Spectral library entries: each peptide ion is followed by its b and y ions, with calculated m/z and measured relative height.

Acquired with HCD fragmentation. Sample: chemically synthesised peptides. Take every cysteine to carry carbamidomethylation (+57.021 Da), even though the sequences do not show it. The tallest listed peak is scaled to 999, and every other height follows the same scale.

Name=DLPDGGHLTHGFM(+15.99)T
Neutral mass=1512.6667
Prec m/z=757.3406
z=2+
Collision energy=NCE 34
120.0655=50 <y1+>
229.1183=180 <b2+>
267.1009=420 <y2+>
326.1711=20 <b3+>
414.1693=70 <y3+>
471.1908=50 <y4+>
480.2238=90 <y8++>
508.7346=20 <y9++>
537.2453=330 <y10++>
594.7587=190 <y11++>
608.2497=240 <y5+>
624.2938=10 <b12++>
643.2852=999 <y12++>
692.2998=20 <b7+>
699.8271=30 <y13++>
709.2974=170 <y6+>
805.3839=20 <b8+>
822.3815=90 <y7+>
959.4404=30 <y8+>
1016.4619=40 <y9+>
1073.4833=130 <y10+>
1188.5103=130 <y11+>
1285.5630=70 <y12+>

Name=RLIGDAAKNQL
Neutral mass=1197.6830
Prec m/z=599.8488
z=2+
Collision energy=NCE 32
132.1019=30 <y1+>
260.1605=120 <y2+>
374.2034=140 <y3+>
383.2765=60 <b3+>
470.2722=280 <b9++>
502.2984=130 <y4+>
534.3015=300 <b10++>
555.3250=400 <b5+>
626.3621=210 <b6+>
644.3726=70 <y6+>
697.3992=999 <b7+>
825.4941=939 <b8+>
939.5370=350 <b9+>

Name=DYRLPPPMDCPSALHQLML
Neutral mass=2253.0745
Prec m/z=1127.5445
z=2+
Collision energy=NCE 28
263.1424=30 <y2+>
435.1987=190 <b3+>
504.2850=50 <y4+>
548.2827=410 <b4+>
641.3439=320 <y5+>
645.3355=120 <b5+>
742.3882=40 <b6+>
750.8341=60 <b13++>
754.4280=70 <y6+>
807.3762=40 <b14++>
853.9068=70 <y15++>
875.9056=360 <b15++>
939.9349=899 <b16++>
970.4815=90 <b8+>
988.4994=60 <y17++>
996.4769=999 <b17++>
1009.5499=70 <y9+>
1061.9972=519 <b18++>
1070.0310=360 <y18++>
1085.5084=360 <b9+>
1169.5806=150 <y10+>
1245.5391=60 <b10+>
1500.6610=40 <b13+>
1512.7008=30 <y13+>

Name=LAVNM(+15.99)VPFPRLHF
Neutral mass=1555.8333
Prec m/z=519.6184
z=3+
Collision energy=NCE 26
166.0863=140 <y1+>
185.1284=430 <b2+>
284.1969=40 <b3+>
303.1452=20 <y2+>
457.2558=100 <y7++>
506.7900=50 <y8++>
545.2752=20 <b5+>
580.3077=90 <y9++>
637.3292=490 <y10++>
644.3436=20 <b6+>
669.3831=80 <y5+>
686.8633=999 <y11++>
696.3845=40 <b12++>
722.3819=400 <y12++>
913.5043=310 <y7+>
1012.5727=30 <y8+>

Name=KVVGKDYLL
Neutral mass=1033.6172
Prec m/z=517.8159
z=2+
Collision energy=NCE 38
132.1019=999 <y1+>
228.1707=749 <b2+>
245.1860=749 <y2+>
327.2391=624 <b3+>
384.2605=250 <b4+>
395.7265=250 <b7++>
512.3555=250 <b5+>
627.3824=250 <b6+>
651.3712=250 <y5+>
708.3926=375 <y6+>
790.4457=375 <b7+>
807.4611=500 <y7+>

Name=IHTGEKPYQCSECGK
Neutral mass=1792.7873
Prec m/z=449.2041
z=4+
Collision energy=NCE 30
147.1128=220 <y1+>
182.5861=30 <y3++>
204.1343=420 <y2+>
251.1503=999 <b2+>
269.6346=20 <b5++>
352.1979=170 <b3+>
364.1649=979 <y3+>
370.6387=80 <y6++>
405.5256=20 <b10+++>
409.2194=30 <b4+>
463.7402=450 <b8++>
493.2075=599 <y4+>
527.7695=250 <b9++>
538.2620=220 <b5+>
580.2396=709 <y5+>
607.7848=40 <b10++>
666.3569=40 <b6+>
740.2702=330 <y6+>

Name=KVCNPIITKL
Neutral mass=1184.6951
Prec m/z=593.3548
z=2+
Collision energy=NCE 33
132.1019=185 <y1+>
228.1707=111 <b2+>
260.1969=777 <y2+>
361.2445=481 <y3+>
474.3286=185 <y4+>
502.2442=629 <b4+>
599.2970=111 <b5+>
712.3810=777 <b6+>
825.4651=999 <b7+>
926.5128=444 <b8+>
958.5390=444 <y8+>
1057.6074=148 <y9+>

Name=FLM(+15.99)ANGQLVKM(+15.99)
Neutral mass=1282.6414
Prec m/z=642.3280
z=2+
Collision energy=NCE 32
166.0532=420 <y1+>
261.1598=290 <b2+>
294.1482=999 <y2+>
393.2166=250 <y3+>
408.1952=310 <b3+>
479.2323=40 <b4+>
506.3007=130 <y4+>
568.7938=40 <y10++>
593.2752=30 <b5+>
691.3807=210 <y6+>
778.3552=60 <b7+>
805.4236=270 <y7+>
876.4608=470 <y8+>
891.4393=70 <b8+>
1023.4962=330 <y9+>